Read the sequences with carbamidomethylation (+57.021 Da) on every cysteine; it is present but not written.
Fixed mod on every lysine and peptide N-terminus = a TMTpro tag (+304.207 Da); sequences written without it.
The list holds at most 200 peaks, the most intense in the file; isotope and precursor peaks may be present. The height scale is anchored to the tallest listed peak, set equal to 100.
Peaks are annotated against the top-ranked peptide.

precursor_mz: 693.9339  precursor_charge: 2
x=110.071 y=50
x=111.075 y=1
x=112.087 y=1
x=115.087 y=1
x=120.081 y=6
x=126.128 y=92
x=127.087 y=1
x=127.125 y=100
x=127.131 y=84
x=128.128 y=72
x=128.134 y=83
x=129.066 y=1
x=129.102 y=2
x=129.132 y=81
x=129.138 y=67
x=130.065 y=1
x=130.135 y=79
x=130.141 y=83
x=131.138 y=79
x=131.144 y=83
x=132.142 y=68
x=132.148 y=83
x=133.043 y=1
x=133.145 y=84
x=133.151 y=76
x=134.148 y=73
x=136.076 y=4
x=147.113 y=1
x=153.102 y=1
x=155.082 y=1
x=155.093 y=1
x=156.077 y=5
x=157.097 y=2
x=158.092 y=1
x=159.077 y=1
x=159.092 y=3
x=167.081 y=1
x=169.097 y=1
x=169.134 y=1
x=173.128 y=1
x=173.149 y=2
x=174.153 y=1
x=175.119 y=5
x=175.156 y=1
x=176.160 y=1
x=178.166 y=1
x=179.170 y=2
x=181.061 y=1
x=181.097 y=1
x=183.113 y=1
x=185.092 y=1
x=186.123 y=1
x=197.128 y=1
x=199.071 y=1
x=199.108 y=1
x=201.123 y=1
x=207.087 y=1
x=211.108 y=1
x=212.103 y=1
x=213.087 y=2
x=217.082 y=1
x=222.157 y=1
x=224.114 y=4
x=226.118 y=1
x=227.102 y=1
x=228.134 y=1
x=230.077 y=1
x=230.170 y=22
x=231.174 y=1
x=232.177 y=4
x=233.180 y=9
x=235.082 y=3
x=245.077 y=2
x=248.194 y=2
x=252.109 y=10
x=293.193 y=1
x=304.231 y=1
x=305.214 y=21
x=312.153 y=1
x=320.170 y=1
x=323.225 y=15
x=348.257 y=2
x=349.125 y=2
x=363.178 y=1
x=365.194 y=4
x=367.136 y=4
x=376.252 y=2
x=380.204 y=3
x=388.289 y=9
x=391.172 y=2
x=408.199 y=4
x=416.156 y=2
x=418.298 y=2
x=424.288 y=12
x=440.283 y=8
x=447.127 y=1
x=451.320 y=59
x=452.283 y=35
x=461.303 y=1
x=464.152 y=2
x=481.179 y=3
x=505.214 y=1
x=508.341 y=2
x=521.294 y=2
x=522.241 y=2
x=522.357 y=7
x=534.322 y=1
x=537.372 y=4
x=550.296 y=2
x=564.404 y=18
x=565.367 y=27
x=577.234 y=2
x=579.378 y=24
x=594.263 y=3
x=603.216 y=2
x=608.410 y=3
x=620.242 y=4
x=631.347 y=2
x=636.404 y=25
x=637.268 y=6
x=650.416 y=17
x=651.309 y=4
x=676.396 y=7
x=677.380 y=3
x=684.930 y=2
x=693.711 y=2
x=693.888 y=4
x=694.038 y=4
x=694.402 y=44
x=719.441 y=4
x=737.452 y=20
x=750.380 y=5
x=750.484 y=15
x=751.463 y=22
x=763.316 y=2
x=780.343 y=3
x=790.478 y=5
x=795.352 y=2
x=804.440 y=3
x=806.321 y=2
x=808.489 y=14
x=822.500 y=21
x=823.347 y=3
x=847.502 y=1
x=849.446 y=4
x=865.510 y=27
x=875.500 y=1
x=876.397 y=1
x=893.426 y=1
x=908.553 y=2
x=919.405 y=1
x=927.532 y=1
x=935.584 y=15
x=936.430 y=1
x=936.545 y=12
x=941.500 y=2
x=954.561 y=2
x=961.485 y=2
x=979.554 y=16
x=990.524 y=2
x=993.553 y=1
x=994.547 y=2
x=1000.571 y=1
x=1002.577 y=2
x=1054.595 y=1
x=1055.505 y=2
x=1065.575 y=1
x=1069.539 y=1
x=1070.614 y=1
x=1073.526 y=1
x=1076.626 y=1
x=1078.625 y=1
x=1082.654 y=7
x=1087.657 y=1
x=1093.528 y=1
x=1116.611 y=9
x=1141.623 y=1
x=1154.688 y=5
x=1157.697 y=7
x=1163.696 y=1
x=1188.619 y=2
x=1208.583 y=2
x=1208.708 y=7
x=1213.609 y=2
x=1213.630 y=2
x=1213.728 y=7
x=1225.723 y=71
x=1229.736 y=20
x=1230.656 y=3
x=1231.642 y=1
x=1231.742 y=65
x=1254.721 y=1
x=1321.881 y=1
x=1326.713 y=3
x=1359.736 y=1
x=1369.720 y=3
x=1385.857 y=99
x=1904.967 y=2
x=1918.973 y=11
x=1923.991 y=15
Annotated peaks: y1 +K at 451.320, y2 +A at 522.357, y3 +G at 579.378, y4 +A at 650.416, y5 +T at 751.463, y6 +A at 822.500, y7 +L at 935.584, b1 +F at 452.283, b2 +L at 565.367, b3 +A at 636.404, b4 +T at 737.452, b5 +A at 808.489, b6 +G at 865.510, b7 +A at 936.545, b4-H2O at 719.441, b5-H2O at 790.478, b6-H2O at 847.502, a1 at 424.288, a2 at 537.372, a3 at 608.410, a7 at 908.553, prec-H2O^2 at 684.930, imm. F at 120.081, cleaved tag at 305.214, reporter at 126.128, reporter at 127.125, reporter at 127.131, reporter at 128.128, reporter at 128.134, reporter at 129.132, reporter at 129.138, reporter at 130.135, reporter at 130.141, reporter at 131.138, reporter at 131.144, reporter at 132.142, reporter at 132.148, reporter at 133.145, reporter at 133.151, reporter at 134.148
Putative peptide: FLATAGAK
Conf.: confident, 99%
Competing matches: nothing close
PTMs: only the fixed ones | Theoretical neutral mass: 1385.8528 Da | Error: +0.3 ppm | Explained intensity: 68% | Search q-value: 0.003 | Protein: Aconitate hydratase, mitochondrial (Aco2, Q9ER34) | Species: Rattus norvegicus

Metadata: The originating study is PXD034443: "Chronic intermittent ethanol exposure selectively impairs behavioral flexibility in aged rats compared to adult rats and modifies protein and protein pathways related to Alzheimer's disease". Sample source (organism): Rattus norvegicus. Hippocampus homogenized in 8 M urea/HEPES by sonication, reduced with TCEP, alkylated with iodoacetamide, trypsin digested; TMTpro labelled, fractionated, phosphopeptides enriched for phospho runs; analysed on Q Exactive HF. Conditions of this sample: material: hippocampus; time: young adult (8 weeks old at start); tmt mix: ethanol gavage and water gavage rats; fraction: 21. Protease used: trypsin. Spectrometer: Q Exactive HF.